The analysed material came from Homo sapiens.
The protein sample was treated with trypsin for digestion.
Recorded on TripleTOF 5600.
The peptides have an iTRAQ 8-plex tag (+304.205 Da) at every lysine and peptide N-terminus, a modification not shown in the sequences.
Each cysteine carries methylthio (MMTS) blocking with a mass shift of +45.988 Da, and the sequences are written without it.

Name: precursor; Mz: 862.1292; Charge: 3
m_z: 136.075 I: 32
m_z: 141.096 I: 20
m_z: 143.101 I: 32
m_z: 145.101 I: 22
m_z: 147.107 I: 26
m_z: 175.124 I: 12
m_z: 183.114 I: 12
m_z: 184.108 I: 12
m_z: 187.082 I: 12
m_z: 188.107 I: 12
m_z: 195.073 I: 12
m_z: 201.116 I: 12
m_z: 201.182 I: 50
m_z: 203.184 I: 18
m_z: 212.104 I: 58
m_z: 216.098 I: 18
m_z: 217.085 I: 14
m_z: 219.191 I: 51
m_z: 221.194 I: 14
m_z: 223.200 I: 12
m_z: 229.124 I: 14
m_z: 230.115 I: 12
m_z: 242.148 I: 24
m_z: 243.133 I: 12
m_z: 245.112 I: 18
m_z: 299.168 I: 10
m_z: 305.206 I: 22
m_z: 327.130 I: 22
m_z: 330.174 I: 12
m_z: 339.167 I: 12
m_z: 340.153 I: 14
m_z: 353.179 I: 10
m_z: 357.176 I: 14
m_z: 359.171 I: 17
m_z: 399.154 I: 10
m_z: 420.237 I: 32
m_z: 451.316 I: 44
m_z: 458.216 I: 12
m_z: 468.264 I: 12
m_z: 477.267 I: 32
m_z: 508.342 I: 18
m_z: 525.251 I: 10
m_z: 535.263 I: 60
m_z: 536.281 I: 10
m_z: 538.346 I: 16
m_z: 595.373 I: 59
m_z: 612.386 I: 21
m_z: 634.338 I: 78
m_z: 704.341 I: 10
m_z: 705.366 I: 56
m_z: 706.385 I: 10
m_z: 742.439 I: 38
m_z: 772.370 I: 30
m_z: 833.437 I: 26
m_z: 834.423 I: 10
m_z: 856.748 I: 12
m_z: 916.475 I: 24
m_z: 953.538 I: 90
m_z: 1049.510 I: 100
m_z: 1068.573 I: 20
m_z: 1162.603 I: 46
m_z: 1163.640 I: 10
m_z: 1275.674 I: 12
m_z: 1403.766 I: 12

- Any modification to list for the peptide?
  Nope.

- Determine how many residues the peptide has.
  18 residues.

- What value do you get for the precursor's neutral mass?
  Take the m/z, subtract 1.00728, multiply what remains by 3, and you get 2583.366 Da.

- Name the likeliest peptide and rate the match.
  #1 DDVAQTDLLQIDPNFGSK: secure, 99%

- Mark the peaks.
  m/z 184.108: internal PN-CO
m/z 212.104: internal PN
m/z 230.115: internal QT
m/z 242.148: internal LQ
m/z 327.130: internal DPN
m/z 357.176: internal QID
m/z 359.171: internal PNF
m/z 420.237: b1
m/z 451.316: y1
m/z 468.264: y6-H2O^2
m/z 477.267: y6^2
m/z 535.263: b2
m/z 538.346: y2
m/z 595.373: y3
m/z 634.338: b3
m/z 705.366: b4
m/z 742.439: y4
m/z 833.437: b5
m/z 916.475: b6-H2O
m/z 953.538: y6
m/z 1049.510: b7
m/z 1068.573: y7
m/z 1162.603: b8
m/z 1163.640: y8-H2O
m/z 1275.674: b9

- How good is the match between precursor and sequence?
  Expected m/z 862.1287; deviation +0.6 ppm.